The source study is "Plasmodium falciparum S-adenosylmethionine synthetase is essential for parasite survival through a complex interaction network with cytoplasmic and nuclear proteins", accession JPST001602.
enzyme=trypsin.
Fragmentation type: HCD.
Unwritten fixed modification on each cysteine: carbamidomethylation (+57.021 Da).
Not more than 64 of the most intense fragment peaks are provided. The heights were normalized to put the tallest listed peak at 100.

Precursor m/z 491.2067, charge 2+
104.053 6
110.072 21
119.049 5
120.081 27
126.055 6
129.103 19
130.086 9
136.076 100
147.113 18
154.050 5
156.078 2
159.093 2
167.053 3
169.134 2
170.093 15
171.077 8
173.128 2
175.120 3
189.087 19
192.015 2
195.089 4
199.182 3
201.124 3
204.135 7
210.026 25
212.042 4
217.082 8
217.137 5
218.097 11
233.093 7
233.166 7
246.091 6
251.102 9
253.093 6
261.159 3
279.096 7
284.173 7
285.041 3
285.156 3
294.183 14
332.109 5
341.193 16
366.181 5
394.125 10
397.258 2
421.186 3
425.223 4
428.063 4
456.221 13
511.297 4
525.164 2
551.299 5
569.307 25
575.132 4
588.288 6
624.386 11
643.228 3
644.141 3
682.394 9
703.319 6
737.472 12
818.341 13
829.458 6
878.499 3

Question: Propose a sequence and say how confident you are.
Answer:
* YDDYMFK (0.99)

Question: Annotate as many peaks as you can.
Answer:
104.053  imm(M)
120.081  imm(F)
129.103  y1-H2O
130.086  y1-NH3
136.076  imm(Y)
147.113  y1
251.102  a2
279.096  b2
294.183  y2
394.125  b3
425.223  y3
525.164  internal DDYM
588.288  y4
703.319  y5
818.341  y6
Likely co-fragmented peptide: NMLLNLHK (2+), giving b2 246.091, y2 284.173, y3 397.258, y4 511.297, y5 624.386, y6 737.472